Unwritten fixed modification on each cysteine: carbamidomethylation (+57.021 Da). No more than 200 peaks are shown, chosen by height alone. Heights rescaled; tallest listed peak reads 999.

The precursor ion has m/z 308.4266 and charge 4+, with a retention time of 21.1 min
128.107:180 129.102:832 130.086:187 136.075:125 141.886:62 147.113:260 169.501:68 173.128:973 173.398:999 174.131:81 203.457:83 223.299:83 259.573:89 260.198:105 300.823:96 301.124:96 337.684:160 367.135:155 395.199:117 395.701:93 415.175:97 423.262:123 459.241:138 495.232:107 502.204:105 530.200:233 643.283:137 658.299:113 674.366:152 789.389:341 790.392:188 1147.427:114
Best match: SIIKDGGHYLK
Confidence in the match: high
Monoisotopic mass: 1229.6768 Da
Mass error: +0.4 ppm
Explained intensity: 62%
Cleavages seen: 6 of 10
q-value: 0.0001
From protein: Glutathione import ATP-binding protein GsiA (gsiA2, A0A0D8FYC1)
Protein positions: 421-431
Protein's organism: Ferrimicrobium acidiphilum
Neutral mass: 1229.677 Da
Peak labels:
| m/z | ion |
|---|---|
| 129.10 | y1-H2O |
| 130.09 | y1-NH3 |
| 136.08 | Imm-Y |
| 147.11 | y1 |
| 173.13 | a2 |
| 174.13 | a2 13C |
| 260.20 | y2 |
| 337.68 | y6 2+ |
| 367.14 | int(DGGH) |
| 395.20 | y7 2+ |
| 395.70 | y7 2+ 13C |
| 415.18 | int(GGHY) |
| 423.26 | y3 |
| 459.24 | y8 2+ |
| 674.37 | y6 |
| 789.39 | y7 |
| 790.39 | y7 13C |

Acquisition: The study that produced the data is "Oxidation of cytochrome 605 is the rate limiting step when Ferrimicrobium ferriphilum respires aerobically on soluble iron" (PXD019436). Source species: Ferrimicrobium acidiphilum DSM 19497. Sample details: run type: fraction series; strain: DSM 19497; material: cells; fraction: basic reverse phase fraction 08. The enzyme used for digestion was trypsin. How were the spectra acquired? On Orbitrap Fusion, using HCD.